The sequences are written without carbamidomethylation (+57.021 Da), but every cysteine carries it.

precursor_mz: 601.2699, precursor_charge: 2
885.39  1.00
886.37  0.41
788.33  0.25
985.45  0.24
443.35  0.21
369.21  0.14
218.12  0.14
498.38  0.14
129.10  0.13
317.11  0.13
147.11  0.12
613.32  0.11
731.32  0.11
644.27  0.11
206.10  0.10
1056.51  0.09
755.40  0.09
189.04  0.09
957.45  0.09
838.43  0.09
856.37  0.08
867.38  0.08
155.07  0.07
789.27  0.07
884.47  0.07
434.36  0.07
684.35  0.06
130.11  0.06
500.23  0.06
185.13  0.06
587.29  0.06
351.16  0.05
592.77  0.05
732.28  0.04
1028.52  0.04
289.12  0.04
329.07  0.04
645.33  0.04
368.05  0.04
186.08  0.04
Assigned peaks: 185.13 (y1+ +R(+10)); 369.21 (y3+ +PS); 500.23 (y4+ +M); 587.29 (y5+ +S); 644.27 (y6+ +G); 731.32 (y7+ +S); 788.33 (y8+ +G); 885.39 (y9+ +P); 443.35 (y9++); 189.04 (b2+ +MG); 317.11 (b3+ +Q); 351.16 (y3-H2O+); 867.38 (y9-H2O+); 434.36 (y9-H2O++); 498.38 (y10-H2O++); 684.35 (b8-H2O+); 289.12 (a3+); 645.33 (y6+ iso1); 732.28 (y7+ iso1); 789.27 (y8+ iso1); 886.37 (y9+ iso1)
Match: MGQPGSGSMPSR(+10)
P(correct): 99%
Formula: C40[13C]6H78N12[15N]4O17S2; Explained intensity: 65%; Bond coverage: 9 of 11; Protein match: Ataxin-2 (ATXN2, Q99700); Taxon: Homo sapiens; Stretches of unproven order: M1-G2, P10-S11

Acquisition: Organism: Homo sapiens. Instrument: Orbitrap Fusion. Expect fragment mass errors of up to 0.5 m/z.